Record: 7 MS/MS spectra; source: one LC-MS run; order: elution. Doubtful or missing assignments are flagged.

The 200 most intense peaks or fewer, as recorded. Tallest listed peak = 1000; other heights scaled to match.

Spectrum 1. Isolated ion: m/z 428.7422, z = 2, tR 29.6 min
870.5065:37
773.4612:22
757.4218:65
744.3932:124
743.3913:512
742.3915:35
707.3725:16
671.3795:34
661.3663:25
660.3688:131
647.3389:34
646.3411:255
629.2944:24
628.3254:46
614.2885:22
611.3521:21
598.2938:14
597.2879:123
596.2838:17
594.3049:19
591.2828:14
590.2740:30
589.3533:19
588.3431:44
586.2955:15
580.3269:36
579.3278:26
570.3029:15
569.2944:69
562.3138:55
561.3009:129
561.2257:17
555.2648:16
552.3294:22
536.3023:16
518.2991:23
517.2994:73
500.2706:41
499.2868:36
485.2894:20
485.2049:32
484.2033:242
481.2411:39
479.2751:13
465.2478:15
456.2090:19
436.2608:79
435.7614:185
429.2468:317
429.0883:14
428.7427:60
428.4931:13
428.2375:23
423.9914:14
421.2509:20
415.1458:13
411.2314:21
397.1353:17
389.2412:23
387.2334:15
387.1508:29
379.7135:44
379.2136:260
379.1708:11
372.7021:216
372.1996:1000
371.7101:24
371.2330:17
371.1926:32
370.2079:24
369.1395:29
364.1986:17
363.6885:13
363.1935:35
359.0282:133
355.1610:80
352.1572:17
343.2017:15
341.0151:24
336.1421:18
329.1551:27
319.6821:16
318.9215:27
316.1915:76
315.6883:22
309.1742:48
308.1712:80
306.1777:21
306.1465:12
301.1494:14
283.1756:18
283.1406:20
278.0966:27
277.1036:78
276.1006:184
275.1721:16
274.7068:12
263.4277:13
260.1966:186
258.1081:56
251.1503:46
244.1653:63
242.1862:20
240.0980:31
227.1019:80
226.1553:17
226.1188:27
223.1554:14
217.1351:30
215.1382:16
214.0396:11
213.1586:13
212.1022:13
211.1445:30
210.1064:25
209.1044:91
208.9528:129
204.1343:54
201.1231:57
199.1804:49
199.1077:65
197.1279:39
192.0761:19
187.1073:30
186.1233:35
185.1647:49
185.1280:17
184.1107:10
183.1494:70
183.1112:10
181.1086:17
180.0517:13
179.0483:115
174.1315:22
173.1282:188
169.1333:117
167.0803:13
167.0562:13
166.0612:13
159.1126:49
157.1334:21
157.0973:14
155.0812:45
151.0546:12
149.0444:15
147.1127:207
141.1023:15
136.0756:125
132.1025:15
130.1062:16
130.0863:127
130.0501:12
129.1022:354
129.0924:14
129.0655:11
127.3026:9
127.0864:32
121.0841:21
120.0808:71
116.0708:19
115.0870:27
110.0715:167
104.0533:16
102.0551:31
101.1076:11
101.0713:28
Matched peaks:
y6^2	372.20
y6	743.39
y1-18	129.10
y5	646.34
internal PEQE	484.20
y6^2 13C	372.70
y1	147.11
y2	260.20
y1-17	130.09
y6 13C	744.39
b5	597.29
internal PEQ	355.16
y4	517.30
a2	183.15
a5	569.29
parent^2	428.74
y5-18	628.33
y4-17	500.27
y4-18	499.29
y6-18^2	363.19
y5 13C	647.34
internal QEI	371.19
internal PEQE 13C	485.20
imm E	102.06
b2	211.14
internal EQE	387.15
internal EQE-18	369.14
imm Q	101.07
y4 13C	518.30
y3	389.24
y2-18	242.19
y3-18	371.23
y1-18 13C	130.11
a5 13C	570.30
b5 13C	598.29
y6-17^2	363.69
imm K	101.11
Best match: LPEQEIK (confidence 99%)
Precursor error: -0.4 ppm | Taxon: Homo sapiens | Stretches of unproven order: none

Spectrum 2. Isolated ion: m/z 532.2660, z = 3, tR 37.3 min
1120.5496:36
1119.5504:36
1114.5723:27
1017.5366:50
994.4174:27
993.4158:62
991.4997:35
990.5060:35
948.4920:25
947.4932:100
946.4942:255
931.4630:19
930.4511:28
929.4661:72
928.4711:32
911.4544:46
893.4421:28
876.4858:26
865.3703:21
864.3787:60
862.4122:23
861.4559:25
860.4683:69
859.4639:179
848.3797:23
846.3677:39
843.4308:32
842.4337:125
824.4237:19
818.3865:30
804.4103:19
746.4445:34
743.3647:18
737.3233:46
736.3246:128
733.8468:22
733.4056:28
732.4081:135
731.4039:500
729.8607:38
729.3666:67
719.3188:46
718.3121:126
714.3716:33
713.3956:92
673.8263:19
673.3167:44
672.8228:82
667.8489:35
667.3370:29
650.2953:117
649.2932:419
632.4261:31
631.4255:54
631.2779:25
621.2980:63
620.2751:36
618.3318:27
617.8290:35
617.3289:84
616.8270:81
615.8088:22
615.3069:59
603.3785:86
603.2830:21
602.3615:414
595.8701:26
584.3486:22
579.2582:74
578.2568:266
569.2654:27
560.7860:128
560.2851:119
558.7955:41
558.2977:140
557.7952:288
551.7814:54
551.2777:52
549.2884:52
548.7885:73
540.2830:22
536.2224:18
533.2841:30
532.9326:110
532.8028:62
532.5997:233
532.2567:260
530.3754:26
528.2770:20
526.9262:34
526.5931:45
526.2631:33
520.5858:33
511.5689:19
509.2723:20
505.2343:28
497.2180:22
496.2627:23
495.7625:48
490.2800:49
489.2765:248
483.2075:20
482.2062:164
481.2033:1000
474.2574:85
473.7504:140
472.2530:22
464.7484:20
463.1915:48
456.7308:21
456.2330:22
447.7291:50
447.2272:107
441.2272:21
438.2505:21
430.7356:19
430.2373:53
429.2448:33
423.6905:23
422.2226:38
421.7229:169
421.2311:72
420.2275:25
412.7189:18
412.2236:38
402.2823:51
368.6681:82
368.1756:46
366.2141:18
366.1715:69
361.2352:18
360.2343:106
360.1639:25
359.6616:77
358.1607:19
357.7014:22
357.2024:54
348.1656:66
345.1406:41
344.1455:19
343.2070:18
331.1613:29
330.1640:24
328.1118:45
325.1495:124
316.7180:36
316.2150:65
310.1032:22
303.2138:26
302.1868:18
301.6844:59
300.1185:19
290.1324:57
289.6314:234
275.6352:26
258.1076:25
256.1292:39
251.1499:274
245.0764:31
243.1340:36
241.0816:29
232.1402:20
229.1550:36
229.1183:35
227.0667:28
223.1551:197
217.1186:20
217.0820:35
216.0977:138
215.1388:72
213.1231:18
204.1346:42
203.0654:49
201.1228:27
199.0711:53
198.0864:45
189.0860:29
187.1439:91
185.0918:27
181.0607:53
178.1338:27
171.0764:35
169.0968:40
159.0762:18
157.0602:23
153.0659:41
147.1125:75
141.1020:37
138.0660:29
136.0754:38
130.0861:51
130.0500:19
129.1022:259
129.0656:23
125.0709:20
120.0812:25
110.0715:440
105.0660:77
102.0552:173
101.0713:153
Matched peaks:
b4	481.20
y6	731.40
imm H	110.07
b6	649.29
y5	602.36
y10^2	557.80
b2	251.15
b5	578.26
y1-18	129.10
y8	946.49
y4	489.28
b5^2	289.63
a2	223.16
y7	859.46
imm E	102.06
y7-17^2	421.72
b4 13C	482.21
imm Q	101.07
y8^2	473.75
y10^2 13C	558.30
internal SQ	216.10
y6 13C	732.41
b7	736.32
b7-18	718.31
y7-17	842.43
b6^2	325.15
b6 13C	650.30
y3	360.23
y8 13C	947.49
y6-18	713.40
b7^2	368.67
y12^2	672.82
b7-18^2	359.66
y1	147.11
b5 13C	579.26
y10-18^2	548.79
internal EI-28	215.14
y7-18^2	421.23
y8-17	929.47
y7 13C	860.47
y13^2	729.37
b3-18	348.17
a6	621.30
b8	864.38
y5^2	301.68
y11^2	615.31
b5^2 13C	290.13
y6-18^2	357.20
y7^2	430.24
y10-18^2 13C	549.29
y1-17	130.09
y9	1017.54
y4 13C	490.28
b4-18	463.19
b7-18 13C	719.32
b7 13C	737.32
internal SQ-18	198.09
internal DDP	328.11
parent-17^3	526.59
y2	204.13
y10^2 13C2	558.80
internal SQE	345.14
internal PA	169.10
internal PAS	256.13
b8-18	846.37
y7-17^2 13C	422.22
internal PA-28	141.10
internal EI	243.13
internal LD	229.12
parent-17^3 13C	526.93
parent-18^3	526.26
y6-17	714.37
y7-17 13C	843.43
y6 13C2	733.41
internal LD-28	201.12
b7-18^2 13C	360.16
y8 13C2	948.49
b6-18	631.28
internal QE	258.11
b8-18^2	423.69
y6-18^2 13C	357.70
y5-18	584.35
b9^2	497.22
y11^2 13C	615.81
y4-17	472.25
b4 13C2	483.21
y9^2	509.27
internal EIER	528.28
y8-18^2	464.75
internal LDD	344.15
y7^2 13C	430.74
y3-17	343.21
y3 13C	361.24
internal AS	159.08
y5^2 13C	302.19
Best match: HLDDPASQEIERGK (confidence 99%)
Precursor error: +0.9 ppm | Taxon: Homo sapiens | Stretches of unproven order: none

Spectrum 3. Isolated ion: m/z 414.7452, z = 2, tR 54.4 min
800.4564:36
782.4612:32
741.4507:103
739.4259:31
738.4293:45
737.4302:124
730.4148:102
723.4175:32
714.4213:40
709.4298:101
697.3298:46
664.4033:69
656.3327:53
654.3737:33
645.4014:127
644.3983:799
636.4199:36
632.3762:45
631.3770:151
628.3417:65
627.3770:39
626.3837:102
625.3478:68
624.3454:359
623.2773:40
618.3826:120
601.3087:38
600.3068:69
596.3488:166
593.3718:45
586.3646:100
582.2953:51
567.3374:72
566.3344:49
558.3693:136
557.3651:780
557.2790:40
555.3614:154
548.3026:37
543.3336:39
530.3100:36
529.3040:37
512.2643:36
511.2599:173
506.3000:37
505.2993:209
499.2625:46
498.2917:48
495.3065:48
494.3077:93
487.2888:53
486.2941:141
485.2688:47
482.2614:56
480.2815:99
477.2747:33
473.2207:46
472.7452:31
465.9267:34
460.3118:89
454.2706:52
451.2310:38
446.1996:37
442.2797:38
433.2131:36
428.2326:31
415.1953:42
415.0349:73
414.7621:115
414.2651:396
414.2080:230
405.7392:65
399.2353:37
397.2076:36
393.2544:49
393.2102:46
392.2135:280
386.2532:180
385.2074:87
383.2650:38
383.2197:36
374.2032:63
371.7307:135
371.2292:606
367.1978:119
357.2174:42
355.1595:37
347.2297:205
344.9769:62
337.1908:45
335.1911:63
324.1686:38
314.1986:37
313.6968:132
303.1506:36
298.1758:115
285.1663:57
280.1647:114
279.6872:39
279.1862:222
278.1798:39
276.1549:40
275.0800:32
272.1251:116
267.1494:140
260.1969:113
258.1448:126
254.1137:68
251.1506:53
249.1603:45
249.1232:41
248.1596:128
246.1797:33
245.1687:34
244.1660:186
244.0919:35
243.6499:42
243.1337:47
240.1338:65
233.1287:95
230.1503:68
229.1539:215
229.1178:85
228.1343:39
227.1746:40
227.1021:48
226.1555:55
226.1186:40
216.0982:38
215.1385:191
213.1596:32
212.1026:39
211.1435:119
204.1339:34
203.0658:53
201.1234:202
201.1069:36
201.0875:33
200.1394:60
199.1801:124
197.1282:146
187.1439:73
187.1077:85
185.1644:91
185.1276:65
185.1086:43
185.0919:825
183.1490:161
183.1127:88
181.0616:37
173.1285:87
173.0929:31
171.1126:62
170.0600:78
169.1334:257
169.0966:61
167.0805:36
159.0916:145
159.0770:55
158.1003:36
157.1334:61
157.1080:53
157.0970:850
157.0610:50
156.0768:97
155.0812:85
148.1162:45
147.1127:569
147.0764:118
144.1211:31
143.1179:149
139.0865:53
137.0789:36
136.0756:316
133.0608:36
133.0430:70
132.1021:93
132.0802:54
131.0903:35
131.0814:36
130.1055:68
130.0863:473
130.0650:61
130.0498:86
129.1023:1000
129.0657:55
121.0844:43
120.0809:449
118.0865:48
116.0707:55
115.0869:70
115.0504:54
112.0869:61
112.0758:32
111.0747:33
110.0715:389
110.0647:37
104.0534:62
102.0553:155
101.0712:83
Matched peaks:
y1-18	129.10
a2	157.10
b2	185.09
y6	644.40
y5	557.37
y7^2	371.23
y1	147.11
y1-17	130.09
y5^2	279.19
y3	347.23
y5 13C	558.37
y7^2 13C	371.73
y6-18^2	313.70
y6 13C	645.40
b3	272.13
internal SPL	298.18
internal SPL-18	280.16
y2	260.20
y7	741.45
y6-18	626.38
y4	460.31
internal SPLS	385.21
b3-18	254.11
parent-18^2	405.74
b5	482.26
y1 13C	148.12
y6-17	627.38
y5^2 13C	279.69
y6-18^2 13C	314.20
a2 13C	158.10
b2-18	167.08
y1-17 13C	131.09
Best match: SPSPLSIK (confidence 99%)
Precursor error: +0.7 ppm | Stretches of unproven order: none

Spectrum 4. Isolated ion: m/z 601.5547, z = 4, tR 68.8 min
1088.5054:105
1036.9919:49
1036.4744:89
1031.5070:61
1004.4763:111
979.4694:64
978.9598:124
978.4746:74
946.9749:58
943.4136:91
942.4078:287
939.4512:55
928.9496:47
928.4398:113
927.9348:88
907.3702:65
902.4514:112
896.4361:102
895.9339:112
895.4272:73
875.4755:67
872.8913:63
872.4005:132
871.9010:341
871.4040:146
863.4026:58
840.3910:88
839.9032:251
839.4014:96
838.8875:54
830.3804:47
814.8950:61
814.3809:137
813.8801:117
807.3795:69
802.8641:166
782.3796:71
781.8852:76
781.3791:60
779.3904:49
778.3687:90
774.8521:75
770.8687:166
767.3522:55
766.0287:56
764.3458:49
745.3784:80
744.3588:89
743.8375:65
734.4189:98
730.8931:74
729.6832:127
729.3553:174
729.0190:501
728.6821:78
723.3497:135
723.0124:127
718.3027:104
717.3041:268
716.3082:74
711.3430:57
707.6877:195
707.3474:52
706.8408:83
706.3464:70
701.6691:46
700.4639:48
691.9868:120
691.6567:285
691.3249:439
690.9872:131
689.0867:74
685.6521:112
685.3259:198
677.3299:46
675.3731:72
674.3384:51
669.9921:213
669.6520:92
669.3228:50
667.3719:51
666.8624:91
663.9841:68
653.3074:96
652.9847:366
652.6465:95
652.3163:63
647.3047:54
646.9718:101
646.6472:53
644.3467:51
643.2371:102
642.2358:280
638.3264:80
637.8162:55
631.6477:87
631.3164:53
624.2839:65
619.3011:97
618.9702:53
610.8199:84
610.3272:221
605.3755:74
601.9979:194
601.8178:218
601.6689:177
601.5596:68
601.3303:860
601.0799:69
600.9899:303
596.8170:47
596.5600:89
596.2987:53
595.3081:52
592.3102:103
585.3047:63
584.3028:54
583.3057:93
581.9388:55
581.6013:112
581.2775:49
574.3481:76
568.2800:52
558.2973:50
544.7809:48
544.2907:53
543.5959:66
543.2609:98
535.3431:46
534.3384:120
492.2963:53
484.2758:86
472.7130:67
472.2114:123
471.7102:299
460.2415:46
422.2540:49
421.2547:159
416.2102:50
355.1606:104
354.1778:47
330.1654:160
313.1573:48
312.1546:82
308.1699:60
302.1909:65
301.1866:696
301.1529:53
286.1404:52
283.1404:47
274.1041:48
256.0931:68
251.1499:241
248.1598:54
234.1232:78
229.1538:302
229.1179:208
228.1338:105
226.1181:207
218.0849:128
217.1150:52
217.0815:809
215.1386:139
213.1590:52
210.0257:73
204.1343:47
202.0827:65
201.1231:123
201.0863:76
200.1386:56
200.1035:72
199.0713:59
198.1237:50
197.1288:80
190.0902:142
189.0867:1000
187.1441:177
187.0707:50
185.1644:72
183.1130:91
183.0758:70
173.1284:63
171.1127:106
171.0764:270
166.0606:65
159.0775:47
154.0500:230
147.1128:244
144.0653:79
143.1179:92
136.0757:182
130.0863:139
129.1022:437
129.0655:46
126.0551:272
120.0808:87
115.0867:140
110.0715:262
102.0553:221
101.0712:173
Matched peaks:
y3	301.19
y1-18	129.10
y9^2	471.71
y9	942.41
y7	717.30
imm H	110.07
y1	147.11
b2	251.15
b11^2	610.33
imm E	102.06
imm Q	101.07
b4	421.25
y1-17	130.09
y9^2 13C	472.21
b5	534.34
y7 13C	718.30
b7	734.42
y9 13C	943.41
b12^2	666.86
b6	605.38
b13^2	730.89
y9^2 13C2	472.71
y3 13C	302.19
b3	308.17
y4	416.21
b4 13C	422.25
y2	204.13
b5 13C	535.34
Best match: IHGIIAEENKNLQPQGDEDPGK selected as M+1 (confidence 99%)
Taxon: Homo sapiens | Stretches of unproven order: I1-H2, E8-N11, P14-Q15, G16-E18

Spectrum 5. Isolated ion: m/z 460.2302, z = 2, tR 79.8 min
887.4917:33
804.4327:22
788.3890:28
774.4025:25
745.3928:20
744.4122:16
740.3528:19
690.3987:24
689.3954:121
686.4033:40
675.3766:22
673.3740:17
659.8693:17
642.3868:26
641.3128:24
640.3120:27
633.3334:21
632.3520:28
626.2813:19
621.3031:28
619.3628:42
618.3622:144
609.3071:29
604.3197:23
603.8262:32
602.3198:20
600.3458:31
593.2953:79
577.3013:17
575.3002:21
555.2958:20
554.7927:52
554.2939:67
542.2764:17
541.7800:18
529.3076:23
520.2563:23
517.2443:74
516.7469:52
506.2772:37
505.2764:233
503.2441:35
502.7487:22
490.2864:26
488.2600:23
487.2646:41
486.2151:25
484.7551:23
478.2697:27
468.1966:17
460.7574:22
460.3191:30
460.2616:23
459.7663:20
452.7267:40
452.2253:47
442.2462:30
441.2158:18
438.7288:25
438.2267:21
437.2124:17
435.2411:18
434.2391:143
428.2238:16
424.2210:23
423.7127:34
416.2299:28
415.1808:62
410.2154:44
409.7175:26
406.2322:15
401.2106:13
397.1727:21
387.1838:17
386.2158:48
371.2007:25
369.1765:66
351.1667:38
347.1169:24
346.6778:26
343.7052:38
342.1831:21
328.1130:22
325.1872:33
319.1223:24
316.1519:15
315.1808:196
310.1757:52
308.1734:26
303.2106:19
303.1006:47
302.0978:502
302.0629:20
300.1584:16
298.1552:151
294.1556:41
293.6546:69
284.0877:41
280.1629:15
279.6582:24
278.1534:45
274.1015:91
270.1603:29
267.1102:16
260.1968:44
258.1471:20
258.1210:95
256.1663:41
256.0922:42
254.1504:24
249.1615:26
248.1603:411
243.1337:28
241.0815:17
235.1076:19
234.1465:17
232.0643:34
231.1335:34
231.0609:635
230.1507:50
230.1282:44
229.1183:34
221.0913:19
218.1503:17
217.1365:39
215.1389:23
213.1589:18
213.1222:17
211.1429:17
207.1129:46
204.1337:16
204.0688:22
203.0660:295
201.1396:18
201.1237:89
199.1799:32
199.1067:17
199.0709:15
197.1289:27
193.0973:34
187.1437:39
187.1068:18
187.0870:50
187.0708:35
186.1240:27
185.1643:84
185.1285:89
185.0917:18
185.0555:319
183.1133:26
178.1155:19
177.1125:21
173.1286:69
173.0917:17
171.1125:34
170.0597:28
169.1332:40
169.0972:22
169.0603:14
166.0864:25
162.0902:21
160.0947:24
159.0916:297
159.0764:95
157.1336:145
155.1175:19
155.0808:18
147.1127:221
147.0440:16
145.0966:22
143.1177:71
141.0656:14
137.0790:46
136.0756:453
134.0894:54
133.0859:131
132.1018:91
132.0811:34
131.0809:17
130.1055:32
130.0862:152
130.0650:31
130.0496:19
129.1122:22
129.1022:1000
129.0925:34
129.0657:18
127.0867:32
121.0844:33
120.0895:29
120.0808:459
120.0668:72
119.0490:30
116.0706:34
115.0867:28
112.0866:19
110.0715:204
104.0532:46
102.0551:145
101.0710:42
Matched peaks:
b2	231.06
b3	302.10
y2	248.16
imm W	159.09
a2	203.07
y4	505.28
y1-18	102.06
y5	618.36
y3	434.24
y6	689.40
a3	274.10
y1	120.07
b4	415.18
y2-18	230.15
internal AWK	386.22
b3 13C	303.10
y5 13C	619.36
b3-18	284.09
y4-18	487.26
internal ALA	256.17
y4 13C	506.28
b2 13C	232.06
y5-18	600.35
internal ALAW	442.25
y3-18	416.23
y2 13C	249.16
b5	486.22
imm W 13C	160.09
y6 13C	690.40
a2 13C	204.07
b4-18	397.17
y3 13C	435.24
a4	387.18
Best match: DDALAWKT (confidence 99%)
Precursor error: +1.2 ppm | Taxon: Homo sapiens | Stretches of unproven order: none

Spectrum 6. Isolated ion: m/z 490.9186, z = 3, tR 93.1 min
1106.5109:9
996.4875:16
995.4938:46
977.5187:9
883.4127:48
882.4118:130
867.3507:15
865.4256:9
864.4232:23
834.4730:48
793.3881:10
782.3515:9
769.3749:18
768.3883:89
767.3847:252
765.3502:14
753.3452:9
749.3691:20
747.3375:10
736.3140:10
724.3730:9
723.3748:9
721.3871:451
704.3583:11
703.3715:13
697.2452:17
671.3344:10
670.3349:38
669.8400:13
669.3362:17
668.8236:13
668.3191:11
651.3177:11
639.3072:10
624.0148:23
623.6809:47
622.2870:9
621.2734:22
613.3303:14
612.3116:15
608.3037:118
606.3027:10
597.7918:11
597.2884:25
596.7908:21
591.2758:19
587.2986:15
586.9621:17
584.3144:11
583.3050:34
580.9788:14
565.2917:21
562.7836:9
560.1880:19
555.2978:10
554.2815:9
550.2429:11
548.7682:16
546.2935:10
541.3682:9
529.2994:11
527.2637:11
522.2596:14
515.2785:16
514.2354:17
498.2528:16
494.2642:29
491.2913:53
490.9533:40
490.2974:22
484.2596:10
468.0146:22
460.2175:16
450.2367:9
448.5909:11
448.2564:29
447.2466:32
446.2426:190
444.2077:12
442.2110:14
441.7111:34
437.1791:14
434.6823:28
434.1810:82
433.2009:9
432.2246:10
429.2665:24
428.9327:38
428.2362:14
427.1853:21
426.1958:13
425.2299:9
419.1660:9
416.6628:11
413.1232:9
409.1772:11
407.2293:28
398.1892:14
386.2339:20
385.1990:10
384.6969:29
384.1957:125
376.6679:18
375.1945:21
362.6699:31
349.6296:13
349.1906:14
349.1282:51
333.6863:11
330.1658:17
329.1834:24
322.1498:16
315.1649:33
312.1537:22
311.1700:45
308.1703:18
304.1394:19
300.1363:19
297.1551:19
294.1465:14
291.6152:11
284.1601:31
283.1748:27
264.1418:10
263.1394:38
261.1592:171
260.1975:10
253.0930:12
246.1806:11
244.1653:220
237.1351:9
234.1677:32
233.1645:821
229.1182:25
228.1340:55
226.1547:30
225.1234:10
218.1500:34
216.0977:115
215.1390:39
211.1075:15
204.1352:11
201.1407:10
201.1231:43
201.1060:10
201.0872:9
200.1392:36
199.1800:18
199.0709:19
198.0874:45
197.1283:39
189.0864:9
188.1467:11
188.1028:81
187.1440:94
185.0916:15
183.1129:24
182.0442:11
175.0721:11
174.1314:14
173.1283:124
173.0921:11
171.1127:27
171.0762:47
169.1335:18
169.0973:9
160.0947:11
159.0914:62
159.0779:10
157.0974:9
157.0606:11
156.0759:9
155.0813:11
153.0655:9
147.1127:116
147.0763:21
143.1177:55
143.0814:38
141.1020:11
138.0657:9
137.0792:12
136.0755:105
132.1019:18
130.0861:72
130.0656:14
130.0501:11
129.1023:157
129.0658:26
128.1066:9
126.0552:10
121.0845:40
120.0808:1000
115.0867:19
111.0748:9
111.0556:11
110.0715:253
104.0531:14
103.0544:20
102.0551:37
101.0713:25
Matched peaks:
imm F	120.08
y6	767.38
y1-18	129.10
y7	882.41
y6^2	384.20
y1	147.11
y6 13C	768.39
y1-17	130.09
y7 13C	883.41
y8	995.49
b3-18	311.17
imm F 13C	121.08
y5	670.33
y4	583.31
y7^2	441.71
internal PSV	284.16
y6^2 13C	384.70
imm Q	101.07
b3	329.18
b3-17	312.15
y6-18^2	375.19
y4-18	565.29
y6-18	749.37
y8^2	498.25
y7^2 13C	442.21
b6	704.36
b2-17	225.12
y10-18^2	606.30
y5 13C	671.33
y6^2 13C2	385.20
y9-18^2	562.78
y7-17^2	433.20
Best match: LQSFLDPSVT(ph)RK (confidence 65%) / LQSFLDPS(ph)VTRK (confidence 15%)

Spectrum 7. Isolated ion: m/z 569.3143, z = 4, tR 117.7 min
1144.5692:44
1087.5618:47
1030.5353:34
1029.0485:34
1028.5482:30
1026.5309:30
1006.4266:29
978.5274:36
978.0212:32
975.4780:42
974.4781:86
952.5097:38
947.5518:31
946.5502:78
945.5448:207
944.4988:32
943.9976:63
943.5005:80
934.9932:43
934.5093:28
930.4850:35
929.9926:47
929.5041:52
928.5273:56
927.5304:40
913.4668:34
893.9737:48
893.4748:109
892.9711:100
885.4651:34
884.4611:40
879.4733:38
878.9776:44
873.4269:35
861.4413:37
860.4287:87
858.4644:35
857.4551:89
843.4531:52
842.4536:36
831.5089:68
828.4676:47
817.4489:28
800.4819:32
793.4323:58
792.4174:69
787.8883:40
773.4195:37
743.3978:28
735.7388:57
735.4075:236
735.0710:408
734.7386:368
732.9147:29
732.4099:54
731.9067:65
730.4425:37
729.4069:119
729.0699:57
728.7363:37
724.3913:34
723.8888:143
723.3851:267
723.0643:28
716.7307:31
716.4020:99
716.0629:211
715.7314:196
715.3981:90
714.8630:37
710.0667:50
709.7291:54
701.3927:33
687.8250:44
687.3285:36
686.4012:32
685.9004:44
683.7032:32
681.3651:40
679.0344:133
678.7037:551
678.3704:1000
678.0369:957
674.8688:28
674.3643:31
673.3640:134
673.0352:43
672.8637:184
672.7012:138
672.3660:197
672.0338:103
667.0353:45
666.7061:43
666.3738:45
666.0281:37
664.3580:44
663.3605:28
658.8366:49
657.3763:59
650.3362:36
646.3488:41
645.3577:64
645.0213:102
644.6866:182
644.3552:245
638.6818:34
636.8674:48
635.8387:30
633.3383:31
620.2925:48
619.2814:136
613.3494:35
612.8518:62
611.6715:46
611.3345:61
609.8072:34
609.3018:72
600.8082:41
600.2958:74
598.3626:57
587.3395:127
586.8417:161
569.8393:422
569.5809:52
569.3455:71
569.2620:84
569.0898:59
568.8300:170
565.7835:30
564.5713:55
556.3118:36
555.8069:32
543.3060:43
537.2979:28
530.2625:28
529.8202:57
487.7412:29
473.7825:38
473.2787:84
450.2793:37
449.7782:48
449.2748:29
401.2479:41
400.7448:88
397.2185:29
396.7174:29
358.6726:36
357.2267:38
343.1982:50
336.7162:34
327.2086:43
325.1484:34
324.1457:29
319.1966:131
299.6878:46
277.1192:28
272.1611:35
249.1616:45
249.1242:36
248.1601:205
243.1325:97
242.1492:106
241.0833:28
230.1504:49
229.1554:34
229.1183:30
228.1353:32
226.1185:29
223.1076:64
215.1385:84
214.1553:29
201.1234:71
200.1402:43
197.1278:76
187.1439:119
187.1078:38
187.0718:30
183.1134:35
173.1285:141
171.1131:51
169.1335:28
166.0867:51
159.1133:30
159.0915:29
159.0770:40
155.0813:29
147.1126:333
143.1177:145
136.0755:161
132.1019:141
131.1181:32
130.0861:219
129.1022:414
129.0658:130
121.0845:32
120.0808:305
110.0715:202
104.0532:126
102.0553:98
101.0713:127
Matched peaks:
y19^3 13C	678.37
y19^3	678.04
y19^3 13C2	678.70
y1-18	129.10
y21^3 13C	735.07
y21^3	734.74
y1	147.11
y14^2	723.39
y12^2	644.36
y21^3 13C2	735.41
y1-17	130.09
y20^3 13C	716.06
y9	945.54
y2	248.16
y20^3	715.73
y11^2	586.84
internal GI-28	143.12
y14^2 13C	723.89
internal TV-28	173.13
y19^3 13C3	679.03
y3	319.20
b2	129.07
y11^2 13C	587.34
a2	101.07
imm M	104.05
b7	729.41
internal IT-28	187.14
b3	242.15
y20^3 13C2	716.40
internal IT	215.14
y9^2	473.28
y9 13C	946.55
internal IT-18	197.13
internal TV	201.12
y8	831.51
y17^3	611.33
y10^2	529.82
b6	598.36
y21^3 13C3	735.74
y9-17	928.53
parent-18^4	564.57
internal GI	171.11
b4	343.20
y2-18	230.15
b8	828.47
y17^3 13C	611.67
b6^2	299.69
y2 13C	249.16
y13-17^2	664.36
internal NI-28	200.14
internal TG	159.08
y9-18	927.53
y9^2 13C	473.78
internal TVR	357.23
y14-17^2	714.86
b19^2 13C	978.53
internal TV-18	183.11
internal GIT	272.16
y14^2 13C2	724.39
internal NI	228.14
b19^2	978.02
a8	800.48
y9 13C2	947.55
y20^3 13C3	716.73
y12-17^2	635.84
a3	214.16
Best match: AGITVRMVTGDNINTARAIATK selected as M+1 (confidence 99%)
Stretches of unproven order: T9-G10, T15-I19

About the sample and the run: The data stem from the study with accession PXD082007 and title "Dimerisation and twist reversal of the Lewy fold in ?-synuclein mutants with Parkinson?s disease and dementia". Taxonomy: Homo sapiens. Sample conditions: material: brain; extract: sarkosyl-insoluble fraction; method: label-free LC-MS/MS, Q Exactive Plus. The digesting enzyme was trypsin. Fragmented using HCD.